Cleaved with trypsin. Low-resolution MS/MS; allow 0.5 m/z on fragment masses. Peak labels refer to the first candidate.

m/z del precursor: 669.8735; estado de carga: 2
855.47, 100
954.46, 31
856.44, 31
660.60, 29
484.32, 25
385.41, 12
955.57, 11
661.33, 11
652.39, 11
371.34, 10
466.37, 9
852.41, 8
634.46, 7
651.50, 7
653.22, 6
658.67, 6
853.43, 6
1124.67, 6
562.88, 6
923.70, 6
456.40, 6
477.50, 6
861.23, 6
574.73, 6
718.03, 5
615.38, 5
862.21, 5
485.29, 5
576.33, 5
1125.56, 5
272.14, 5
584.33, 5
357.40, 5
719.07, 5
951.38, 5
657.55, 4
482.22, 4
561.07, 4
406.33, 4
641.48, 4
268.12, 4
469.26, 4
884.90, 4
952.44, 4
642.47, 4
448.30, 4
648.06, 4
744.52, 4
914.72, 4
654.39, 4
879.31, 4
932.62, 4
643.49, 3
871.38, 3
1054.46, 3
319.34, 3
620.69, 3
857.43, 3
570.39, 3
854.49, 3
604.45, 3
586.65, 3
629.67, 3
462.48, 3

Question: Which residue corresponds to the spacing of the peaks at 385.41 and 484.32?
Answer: The two peaks differ by 98.91; this matches valine (V), residue mass 99.07.

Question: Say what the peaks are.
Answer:
ion	m/z
y4	482.22
y7	855.47
y8	954.46
y10	1124.67
y10^2+	562.88
b4	385.41
b5	484.32
b7	744.52
b3-H2O	268.12
b5-H2O	466.37
a5	456.40
p-H2O^2+	660.60
b5 13C	485.29
y7 13C	856.44
y8 13C	955.57
y10 13C	1125.56

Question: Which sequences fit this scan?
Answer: ITAVVPYLGYSR
Confidence in the match: 99%

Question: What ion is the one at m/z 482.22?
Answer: The m/z 482.22 peak is y4, meaning the last 4 residues (GYSR), charge 1+.

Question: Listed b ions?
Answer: b4, b5 and b7.

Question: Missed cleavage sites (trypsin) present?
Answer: Count: 0.